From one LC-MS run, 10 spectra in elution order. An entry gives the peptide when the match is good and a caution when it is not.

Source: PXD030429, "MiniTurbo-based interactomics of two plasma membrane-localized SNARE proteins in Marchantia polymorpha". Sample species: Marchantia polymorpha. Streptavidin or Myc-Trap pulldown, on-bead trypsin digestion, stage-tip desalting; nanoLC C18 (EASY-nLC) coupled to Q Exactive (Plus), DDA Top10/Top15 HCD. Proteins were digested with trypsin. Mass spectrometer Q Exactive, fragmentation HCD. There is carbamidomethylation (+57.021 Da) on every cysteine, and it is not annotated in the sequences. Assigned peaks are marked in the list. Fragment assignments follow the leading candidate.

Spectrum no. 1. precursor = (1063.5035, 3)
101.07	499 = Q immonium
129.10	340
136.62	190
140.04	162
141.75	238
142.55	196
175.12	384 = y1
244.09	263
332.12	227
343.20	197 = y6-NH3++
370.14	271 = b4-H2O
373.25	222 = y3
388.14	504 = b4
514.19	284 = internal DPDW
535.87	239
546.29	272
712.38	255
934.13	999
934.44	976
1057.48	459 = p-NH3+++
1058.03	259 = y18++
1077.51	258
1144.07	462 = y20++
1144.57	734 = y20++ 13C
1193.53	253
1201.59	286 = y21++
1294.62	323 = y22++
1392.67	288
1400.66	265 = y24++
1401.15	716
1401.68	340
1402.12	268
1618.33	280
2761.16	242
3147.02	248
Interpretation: GSQDPDWDGDLLEKRENQEGSETLDVVR with an M+1 precursor (0.60) or something else (0.40)

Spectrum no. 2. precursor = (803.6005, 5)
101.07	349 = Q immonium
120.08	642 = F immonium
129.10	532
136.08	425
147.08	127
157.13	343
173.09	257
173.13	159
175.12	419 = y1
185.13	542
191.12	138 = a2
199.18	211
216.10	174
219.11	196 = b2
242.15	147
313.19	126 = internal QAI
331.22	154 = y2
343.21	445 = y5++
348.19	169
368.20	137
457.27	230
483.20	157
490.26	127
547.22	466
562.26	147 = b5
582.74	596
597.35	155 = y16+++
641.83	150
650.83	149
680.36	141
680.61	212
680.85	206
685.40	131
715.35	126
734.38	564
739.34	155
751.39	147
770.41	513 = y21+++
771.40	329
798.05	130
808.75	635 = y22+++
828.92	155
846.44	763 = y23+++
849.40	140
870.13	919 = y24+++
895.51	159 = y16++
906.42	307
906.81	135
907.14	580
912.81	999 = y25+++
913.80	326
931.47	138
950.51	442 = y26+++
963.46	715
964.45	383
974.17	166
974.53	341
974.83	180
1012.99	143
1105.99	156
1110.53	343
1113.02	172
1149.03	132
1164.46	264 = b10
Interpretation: FATQNECNQAIQALDGAEFDGRPLKVNPAGDKPERR with an M+1 precursor (0.85) or something else (0.15)
Elemental formula: C170H270N54O57S; Monoisotopic mass: 4011.9610 Da; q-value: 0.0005; Protein match: RRM domain-containing protein (Mp_3g24820, A0AAF6B4H0); Species: Marchantia polymorpha; Order taken from the database: F1-A2, T3-N5, E6-A10, G16-D20, G21-D31, K32-E34

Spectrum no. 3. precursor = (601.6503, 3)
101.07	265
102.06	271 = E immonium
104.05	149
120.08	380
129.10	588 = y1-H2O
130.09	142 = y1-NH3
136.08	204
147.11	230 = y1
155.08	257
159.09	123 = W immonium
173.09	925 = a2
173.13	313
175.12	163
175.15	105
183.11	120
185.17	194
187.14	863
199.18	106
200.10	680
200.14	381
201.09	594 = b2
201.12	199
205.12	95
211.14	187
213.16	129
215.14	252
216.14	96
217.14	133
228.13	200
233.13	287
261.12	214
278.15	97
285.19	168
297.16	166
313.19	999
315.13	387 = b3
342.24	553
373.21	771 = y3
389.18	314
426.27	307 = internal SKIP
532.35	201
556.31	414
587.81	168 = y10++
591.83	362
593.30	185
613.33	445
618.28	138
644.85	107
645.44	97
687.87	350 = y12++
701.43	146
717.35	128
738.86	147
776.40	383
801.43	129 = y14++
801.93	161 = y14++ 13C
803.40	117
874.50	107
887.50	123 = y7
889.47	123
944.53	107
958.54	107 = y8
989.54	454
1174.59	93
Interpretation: AENLSLSEAWSKIPEK with an M+1 precursor (0.99)
Elemental formula: C80H128N20O27; Monoisotopic mass: 1800.9258 Da; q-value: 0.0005; Protein match: Photosystem II CP47 reaction center protein (psbB, P06412); Species: Marchantia polymorpha; Order taken from the database: A1-E2, S5-L6, S7-E8, W10-I13, P14-E15

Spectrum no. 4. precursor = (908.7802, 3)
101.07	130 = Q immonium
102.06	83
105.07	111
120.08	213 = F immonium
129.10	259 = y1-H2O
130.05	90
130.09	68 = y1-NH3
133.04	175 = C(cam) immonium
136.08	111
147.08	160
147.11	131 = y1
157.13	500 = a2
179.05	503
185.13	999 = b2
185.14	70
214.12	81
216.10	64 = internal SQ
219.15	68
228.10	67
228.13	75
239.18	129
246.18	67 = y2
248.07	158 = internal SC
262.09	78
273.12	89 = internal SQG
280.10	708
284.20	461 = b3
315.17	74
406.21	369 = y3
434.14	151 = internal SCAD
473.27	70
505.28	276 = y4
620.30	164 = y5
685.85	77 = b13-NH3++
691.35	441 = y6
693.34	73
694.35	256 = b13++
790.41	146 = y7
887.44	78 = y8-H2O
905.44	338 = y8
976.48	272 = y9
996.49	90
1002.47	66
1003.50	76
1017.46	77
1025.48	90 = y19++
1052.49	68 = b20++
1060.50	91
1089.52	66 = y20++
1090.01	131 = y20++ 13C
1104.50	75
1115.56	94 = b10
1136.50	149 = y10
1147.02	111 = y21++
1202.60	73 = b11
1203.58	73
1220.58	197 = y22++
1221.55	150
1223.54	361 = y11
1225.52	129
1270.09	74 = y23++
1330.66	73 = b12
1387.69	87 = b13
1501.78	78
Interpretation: ALVFDQGDRISQGISCADVADVCVK with an M+1 precursor (0.99)
Elemental formula: C114H187N33O40S2; Monoisotopic mass: 2722.3055 Da; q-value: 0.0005; Order taken from the database: A1-L2, G7-I10

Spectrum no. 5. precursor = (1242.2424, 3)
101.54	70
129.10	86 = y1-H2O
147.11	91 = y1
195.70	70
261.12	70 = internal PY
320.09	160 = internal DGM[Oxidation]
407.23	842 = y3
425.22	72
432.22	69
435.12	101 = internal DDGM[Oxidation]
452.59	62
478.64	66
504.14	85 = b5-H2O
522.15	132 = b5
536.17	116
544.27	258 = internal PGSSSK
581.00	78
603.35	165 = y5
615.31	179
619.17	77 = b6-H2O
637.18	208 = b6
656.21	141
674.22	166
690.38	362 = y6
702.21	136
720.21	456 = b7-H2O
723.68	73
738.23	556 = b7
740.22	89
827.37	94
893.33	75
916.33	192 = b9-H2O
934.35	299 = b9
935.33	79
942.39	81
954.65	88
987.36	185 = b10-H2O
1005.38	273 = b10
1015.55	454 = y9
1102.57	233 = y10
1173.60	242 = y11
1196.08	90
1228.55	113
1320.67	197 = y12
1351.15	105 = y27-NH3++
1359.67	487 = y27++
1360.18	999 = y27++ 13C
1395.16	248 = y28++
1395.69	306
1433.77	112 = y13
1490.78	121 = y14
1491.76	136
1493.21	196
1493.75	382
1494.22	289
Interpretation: SDDGM[Oxidation]DTPVAPGSSSKPADDSQAGLFASPLDSPVPYK with an M+2 precursor (0.85) or something else (0.15)
Elemental formula: C159H244N40O61S; Monoisotopic mass: 3721.6941 Da; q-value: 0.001; Protein match: J domain-containing protein (AXG93_2189s1230, A0A176WQV3); Species: Marchantia polymorpha; Order taken from the database: S1-M5, P8-V9, P11-A23, P29-D31, P33-V34, P35-Y36

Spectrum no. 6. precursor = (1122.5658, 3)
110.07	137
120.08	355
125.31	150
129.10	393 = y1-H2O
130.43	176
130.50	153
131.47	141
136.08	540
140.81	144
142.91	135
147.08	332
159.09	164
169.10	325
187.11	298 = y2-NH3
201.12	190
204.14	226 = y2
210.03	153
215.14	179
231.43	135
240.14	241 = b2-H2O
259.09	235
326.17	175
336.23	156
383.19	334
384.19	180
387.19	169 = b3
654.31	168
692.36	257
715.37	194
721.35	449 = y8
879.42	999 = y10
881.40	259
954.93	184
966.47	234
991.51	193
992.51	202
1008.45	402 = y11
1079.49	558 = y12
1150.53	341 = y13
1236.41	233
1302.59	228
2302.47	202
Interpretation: EKEEVLVENSVVSNLTTTLEAAEGTGGSTTNGK with an M+1 precursor (0.55) or something else (0.45)

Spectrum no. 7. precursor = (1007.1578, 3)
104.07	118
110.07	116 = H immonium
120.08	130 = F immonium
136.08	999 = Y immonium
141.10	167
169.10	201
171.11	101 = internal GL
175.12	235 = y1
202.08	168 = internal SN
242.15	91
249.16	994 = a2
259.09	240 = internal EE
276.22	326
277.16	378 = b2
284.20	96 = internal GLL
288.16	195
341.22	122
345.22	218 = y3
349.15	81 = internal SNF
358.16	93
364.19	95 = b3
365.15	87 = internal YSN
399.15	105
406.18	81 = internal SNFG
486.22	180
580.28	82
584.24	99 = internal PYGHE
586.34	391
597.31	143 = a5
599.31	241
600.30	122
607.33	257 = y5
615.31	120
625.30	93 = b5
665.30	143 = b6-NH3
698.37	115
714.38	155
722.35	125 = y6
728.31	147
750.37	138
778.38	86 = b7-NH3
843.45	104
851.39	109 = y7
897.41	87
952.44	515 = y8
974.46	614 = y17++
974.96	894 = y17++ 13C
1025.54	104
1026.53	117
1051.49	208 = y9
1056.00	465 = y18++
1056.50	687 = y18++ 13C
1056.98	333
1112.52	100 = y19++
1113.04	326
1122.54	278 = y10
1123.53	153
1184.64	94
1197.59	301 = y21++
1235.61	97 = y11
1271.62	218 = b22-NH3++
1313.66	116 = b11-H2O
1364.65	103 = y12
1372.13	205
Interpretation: LYSNFGLLYPYGHEELAVTEDFDAVR with an M+1 precursor (0.98)
Elemental formula: C140H200N32O43; Monoisotopic mass: 3017.4447 Da; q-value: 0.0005; Protein match: V-type proton ATPase subunit (AXG93_2834s1090, A0A176WF55); Species: Marchantia polymorpha; Order taken from the database: L1-Y2, N4-F5, G6-L7, P10-E14, F22-D23, A24-V25

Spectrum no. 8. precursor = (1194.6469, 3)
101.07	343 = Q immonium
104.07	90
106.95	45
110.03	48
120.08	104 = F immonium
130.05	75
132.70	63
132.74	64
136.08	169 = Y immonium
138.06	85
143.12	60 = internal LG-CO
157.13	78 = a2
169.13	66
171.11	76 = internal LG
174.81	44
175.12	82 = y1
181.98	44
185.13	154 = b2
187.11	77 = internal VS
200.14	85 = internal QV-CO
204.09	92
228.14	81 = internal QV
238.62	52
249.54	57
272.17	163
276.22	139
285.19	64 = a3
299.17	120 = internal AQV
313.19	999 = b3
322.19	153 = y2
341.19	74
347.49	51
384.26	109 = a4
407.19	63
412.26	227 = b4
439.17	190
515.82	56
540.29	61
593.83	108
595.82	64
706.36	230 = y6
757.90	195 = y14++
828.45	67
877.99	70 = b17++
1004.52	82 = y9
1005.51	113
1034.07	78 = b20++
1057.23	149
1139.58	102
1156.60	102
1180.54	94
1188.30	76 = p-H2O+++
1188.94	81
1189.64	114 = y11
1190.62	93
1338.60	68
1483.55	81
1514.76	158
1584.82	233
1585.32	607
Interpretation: IAQVPVSDAYLGRVVN[Deamidated]ALAQPIDGKGQIPASEFR with an M+1 precursor (0.75) or IAQVPVSDAYLGRVVNALAQ[Deamidated]PIDGKGQIPASEFR with an M+1 precursor (0.10) or IAQVPVSDAYLGRVVNALAQPIDGKGQIPASEFR with an M+2 precursor (0.05)
Protein match: ATP synthase subunit alpha, chloroplastic (atpA, A0A2Z6DT34); Species: Marchantia polymorpha

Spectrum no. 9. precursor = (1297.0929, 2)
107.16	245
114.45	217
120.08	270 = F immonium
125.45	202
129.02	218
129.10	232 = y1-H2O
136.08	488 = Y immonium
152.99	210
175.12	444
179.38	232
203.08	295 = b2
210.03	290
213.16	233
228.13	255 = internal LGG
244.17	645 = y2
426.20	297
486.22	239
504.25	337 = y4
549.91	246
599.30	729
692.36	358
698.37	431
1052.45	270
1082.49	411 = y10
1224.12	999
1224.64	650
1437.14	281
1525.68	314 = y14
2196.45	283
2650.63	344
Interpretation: MATDEVASYVNSELGGFSMVEMPK with an M+1 precursor (0.60) or something else (0.40)

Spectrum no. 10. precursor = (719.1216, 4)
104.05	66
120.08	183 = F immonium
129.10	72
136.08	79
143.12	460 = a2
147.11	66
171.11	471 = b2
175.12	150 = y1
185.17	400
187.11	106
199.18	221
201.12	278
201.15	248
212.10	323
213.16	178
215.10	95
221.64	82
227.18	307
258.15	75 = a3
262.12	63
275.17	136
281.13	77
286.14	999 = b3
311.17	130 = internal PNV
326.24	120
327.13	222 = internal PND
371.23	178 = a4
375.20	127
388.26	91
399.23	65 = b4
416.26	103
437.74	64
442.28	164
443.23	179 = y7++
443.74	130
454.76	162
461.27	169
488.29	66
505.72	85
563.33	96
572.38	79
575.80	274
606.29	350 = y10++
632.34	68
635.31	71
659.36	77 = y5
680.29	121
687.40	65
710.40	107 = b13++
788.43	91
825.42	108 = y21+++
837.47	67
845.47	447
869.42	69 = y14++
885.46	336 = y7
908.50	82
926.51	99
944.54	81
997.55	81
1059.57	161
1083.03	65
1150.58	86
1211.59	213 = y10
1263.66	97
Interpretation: GLDIPNVDLVVHFEIPNDPETFVHR with an M+1 precursor (0.85) or something else (0.15)
Elemental formula: C131H198N34O39; Monoisotopic mass: 2871.4555 Da; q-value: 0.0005; Order taken from the database: G1-L2, P5-V11, H12-F13, E14-I15, P16-D18, P19-E20, T21-H24